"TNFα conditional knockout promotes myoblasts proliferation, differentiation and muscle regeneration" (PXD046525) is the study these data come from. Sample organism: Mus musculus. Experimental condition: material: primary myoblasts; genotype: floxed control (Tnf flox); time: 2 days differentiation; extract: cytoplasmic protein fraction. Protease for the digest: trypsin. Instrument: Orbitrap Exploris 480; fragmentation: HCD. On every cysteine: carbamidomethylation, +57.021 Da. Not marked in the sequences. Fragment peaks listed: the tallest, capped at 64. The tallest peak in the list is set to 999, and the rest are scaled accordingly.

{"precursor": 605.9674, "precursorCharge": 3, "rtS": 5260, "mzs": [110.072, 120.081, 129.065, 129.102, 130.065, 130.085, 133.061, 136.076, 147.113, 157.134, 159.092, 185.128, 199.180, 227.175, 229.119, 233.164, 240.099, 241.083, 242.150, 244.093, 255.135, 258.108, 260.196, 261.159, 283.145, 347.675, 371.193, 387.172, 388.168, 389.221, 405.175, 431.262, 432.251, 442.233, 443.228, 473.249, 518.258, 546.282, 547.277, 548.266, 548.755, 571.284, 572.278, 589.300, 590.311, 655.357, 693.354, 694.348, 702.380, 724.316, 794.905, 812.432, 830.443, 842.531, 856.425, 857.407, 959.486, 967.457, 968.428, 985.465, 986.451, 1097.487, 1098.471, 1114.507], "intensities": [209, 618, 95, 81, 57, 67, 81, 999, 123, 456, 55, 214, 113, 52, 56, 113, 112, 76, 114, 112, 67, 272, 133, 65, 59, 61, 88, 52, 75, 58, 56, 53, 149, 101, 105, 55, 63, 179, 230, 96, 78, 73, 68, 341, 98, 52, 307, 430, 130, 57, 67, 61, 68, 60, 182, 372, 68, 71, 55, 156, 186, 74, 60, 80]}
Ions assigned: y1 +K (147.11), y2 +L (260.20), y4 +GN(deam) (432.25), y5 +D (547.28), y6 +F (694.35), y6++ (347.68), y7 +Y (857.41), y8 +E (986.45), y9 +Q (1114.51), b2 +AL (185.13), b4 +EQ (442.23), b5 +F (589.30), b6 +L (702.38), b7 +Q (830.44), b8 +E (959.49), y1-H2O (129.10), y1-NH3 (130.09), y9-NH3 (1097.49), y9-H2O++ (548.76), b5-H2O (571.28), b5-NH3 (572.28), b7-H2O (812.43), a2 (157.13), N(deam)L internal (229.12), FL-CO internal (233.16), EQ-H2O internal (240.10), LQ internal (242.15), EQ internal (258.11), FL internal (261.16), LEQ internal (371.19), QFL internal (389.22), EQF internal (405.18), imm. F (120.08), imm. Y (136.08)
Rank 1: ALEQFLQEYFDGN(deam)LK
Probability: 95%
Modifications: deamidation on N13 | Theoretical neutral mass: 1814.8727 Da | Cleavages seen: 11 of 14 | From protein: Protein disulfide-isomerase A3 (Pdia3, P27773) | Position in protein: 348-362 | Taxon: Mus musculus